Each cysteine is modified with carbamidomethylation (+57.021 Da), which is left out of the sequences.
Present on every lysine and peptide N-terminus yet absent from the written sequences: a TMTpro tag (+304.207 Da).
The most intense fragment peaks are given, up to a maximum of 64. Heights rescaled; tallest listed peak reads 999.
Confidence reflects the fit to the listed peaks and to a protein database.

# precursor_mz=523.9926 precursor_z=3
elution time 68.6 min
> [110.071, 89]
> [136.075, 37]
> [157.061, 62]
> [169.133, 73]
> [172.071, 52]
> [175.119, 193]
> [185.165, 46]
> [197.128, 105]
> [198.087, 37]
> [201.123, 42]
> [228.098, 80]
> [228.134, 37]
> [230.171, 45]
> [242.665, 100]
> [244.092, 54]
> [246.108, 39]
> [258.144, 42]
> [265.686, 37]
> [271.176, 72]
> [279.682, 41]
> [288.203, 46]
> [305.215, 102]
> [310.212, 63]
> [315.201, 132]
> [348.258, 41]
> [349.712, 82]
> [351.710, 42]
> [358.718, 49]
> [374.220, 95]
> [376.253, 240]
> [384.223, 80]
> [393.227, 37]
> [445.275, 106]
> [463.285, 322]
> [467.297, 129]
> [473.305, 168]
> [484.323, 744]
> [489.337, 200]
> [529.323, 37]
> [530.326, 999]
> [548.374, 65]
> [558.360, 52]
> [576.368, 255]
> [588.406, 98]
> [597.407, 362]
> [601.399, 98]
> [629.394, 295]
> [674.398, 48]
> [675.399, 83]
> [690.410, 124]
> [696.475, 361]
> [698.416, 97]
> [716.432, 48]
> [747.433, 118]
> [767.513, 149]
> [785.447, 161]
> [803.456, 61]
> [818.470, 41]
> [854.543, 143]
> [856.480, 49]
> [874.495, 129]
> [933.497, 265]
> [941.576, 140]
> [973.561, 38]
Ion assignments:
175.12	y1 +R
288.20	y2 +L
484.32	y4 +PV
242.67	y4²⁺
597.41	y5 +I
696.48	y6 +V
767.51	y7 +A
854.54	y8 +S
941.58	y9 +S
473.31	b2 +PA
530.33	b3 +G
629.39	b4 +V
716.43	b5 +S
803.46	b6 +S
874.50	b7 +A
973.56	b8 +V
271.18	y2-NH3
467.30	y4-NH3
698.42	b5-H2O
785.45	b6-H2O
856.48	b7-H2O
601.40	a4
169.13	PV-CO internal
197.13	PV internal
228.10	SSA-H2O internal
228.13	AGV internal
246.11	SSA internal
258.14	SAV internal
310.21	VIP internal
305.22	intact tag
Plausible peptides:
- PAGVSSAVIPVLR	confident, 99%
Elemental formula: C65[13C]7H125N17[15N]2O19 | Theoretical neutral mass: 1568.9575 Da | Precursor error: -1.0 ppm | Bond coverage: 10 of 12

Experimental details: Sample: Homo sapiens. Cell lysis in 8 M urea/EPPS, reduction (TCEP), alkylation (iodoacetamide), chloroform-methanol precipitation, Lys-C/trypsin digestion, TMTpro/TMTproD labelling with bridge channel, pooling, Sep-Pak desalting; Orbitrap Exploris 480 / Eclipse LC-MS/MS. Sample details: material: cells. The digestion used trypsin. Peptide fragmentation: HCD.